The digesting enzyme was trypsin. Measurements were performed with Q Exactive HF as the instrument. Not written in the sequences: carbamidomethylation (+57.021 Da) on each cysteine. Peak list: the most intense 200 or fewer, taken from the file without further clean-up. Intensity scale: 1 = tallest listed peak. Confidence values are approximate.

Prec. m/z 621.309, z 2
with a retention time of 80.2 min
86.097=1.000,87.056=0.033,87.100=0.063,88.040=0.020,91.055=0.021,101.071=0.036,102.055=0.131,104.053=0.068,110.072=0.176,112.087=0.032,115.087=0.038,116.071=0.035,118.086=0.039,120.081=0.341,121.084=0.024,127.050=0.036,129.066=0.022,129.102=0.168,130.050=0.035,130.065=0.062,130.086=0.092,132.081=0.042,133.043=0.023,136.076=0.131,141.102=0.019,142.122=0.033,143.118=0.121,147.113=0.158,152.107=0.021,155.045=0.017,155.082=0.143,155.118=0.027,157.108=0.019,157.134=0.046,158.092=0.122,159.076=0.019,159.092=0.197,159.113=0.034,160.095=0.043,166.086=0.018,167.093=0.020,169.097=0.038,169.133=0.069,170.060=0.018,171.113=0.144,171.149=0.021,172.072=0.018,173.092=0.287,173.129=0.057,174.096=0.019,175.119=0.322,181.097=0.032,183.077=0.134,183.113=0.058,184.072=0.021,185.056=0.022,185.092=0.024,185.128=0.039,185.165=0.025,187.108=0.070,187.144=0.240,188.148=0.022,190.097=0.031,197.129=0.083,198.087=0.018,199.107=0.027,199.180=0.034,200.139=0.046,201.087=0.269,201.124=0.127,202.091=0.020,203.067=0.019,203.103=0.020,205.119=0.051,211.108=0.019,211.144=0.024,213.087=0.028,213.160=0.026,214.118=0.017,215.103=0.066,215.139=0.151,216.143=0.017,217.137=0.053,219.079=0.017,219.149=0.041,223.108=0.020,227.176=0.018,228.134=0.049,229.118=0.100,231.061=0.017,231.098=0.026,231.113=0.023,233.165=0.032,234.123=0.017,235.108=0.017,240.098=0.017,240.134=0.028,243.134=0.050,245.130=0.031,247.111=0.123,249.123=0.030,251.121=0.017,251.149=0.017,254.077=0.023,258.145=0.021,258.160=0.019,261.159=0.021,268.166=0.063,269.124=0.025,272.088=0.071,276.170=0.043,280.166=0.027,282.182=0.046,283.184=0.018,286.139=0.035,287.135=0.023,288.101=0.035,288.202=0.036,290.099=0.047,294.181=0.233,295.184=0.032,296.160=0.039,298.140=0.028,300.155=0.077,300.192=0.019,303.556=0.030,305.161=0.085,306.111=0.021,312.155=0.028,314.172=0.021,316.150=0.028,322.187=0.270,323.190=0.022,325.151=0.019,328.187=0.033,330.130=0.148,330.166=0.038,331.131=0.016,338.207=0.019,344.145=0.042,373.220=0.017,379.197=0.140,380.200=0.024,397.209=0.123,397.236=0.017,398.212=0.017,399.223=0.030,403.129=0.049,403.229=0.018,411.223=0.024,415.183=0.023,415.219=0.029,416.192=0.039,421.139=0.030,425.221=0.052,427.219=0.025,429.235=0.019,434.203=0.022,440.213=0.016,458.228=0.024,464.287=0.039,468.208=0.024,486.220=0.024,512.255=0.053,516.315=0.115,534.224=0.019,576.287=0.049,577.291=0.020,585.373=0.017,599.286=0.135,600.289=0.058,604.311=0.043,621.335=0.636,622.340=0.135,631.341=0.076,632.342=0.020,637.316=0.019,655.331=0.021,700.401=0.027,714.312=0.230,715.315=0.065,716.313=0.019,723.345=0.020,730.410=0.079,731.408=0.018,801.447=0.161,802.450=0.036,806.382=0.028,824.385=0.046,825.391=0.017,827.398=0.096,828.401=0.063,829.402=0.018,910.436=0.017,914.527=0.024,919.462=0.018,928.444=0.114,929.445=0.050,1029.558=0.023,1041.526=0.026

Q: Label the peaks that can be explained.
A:
y1: 147.113
y2: 294.181
y3: 425.221
y4: 512.255
y5: 599.286
y6: 714.312
y7: 827.398
y8: 928.444
y9: 1041.526
b2: 201.087
b3: 314.172
b4: 415.219
y1-H2O: 129.102
y1-NH3: 130.086
y2-H2O: 276.170
y8-H2O: 910.436
b2-H2O: 183.077
b3-H2O: 296.160
b4-H2O: 397.209
a1: 102.055
a2: 173.092
int DSS-H2O: 272.088
int SSM-H2O: 288.101
int DSS: 290.099
int IDS-H2O: 298.140
int SSM: 306.111
int TID-H2O: 312.155
int IDS: 316.150
int TID: 330.166
int DSSM: 421.139
immonium L/I: 86.097
immonium D: 88.040
immonium M: 104.053
immonium F: 120.081
immonium L/I 13C: 87.100
immonium F 13C: 121.084
a2 13C: 174.096
b2 13C: 202.091
y2 13C: 295.184
b4-H2O 13C: 398.212
y5 13C: 600.289
y6 13C: 715.315
y6 13C2: 716.313
y7 13C: 828.401
y7 13C2: 829.402
y8 13C: 929.445

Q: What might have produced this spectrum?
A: EALTIDSSMFK
Conf.: almost certain
Other candidates: nothing close

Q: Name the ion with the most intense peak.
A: m/z 86.097 is identified as immonium L/I, representing the immonium ion of leucine or isoleucine.